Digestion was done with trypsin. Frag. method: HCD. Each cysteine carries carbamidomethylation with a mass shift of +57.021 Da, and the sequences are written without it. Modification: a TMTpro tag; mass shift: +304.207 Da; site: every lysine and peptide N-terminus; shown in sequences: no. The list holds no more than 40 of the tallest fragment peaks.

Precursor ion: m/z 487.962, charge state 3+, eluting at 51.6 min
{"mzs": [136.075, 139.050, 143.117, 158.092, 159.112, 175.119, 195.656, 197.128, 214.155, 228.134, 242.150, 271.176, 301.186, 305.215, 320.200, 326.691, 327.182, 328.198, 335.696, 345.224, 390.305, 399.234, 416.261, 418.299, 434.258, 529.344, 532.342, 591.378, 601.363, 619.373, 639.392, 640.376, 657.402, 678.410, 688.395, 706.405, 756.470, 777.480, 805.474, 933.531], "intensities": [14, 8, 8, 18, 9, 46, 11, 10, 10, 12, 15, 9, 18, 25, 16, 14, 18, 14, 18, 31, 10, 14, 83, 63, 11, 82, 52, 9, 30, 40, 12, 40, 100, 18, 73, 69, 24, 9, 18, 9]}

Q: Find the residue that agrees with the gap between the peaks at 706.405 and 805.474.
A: Delta = 99.069; match: valine (V) (residue mass 99.068).

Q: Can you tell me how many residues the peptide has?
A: 11 residues in total.

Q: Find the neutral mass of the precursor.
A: The calculation (m/z − 1.00728) × 3 returns 1460.864 Da.

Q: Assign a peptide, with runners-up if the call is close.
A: LNSSVQLAGLR
Match probability: 99%

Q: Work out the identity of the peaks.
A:
* 158.092 = y1-NH3
* 175.119 = y1
* 214.155 = int(QL-CO)
* 228.134 = int(VQ)
* 242.150 = int(QL)
* 271.176 = y2-NH3
* 305.215 = tag ion
* 328.198 = y3-NH3
* 345.224 = y3
* 390.305 = a1
* 399.234 = y4-NH3
* 416.261 = y4
* 418.299 = b1
* 529.344 = y5
* 532.342 = b2
* 591.378 = a3
* 601.363 = b3-H2O
* 619.373 = b3
* 640.376 = y6-NH3
* 657.402 = y6
* 678.410 = a4
* 688.395 = b4-H2O
* 706.405 = b4
* 756.470 = y7
* 777.480 = a5
* 805.474 = b5
* 933.531 = b6

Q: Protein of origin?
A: Armadillo repeat-containing X-linked protein 3 (ARMCX3, Q9UH62), residues 216 to 226.

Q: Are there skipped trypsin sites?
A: None present.

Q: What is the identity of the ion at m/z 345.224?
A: Peak m/z 345.224 -> y3: the last 3 residues (GLR), charge 1+.

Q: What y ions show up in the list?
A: y1, y3, y4, y5, y6 and y7.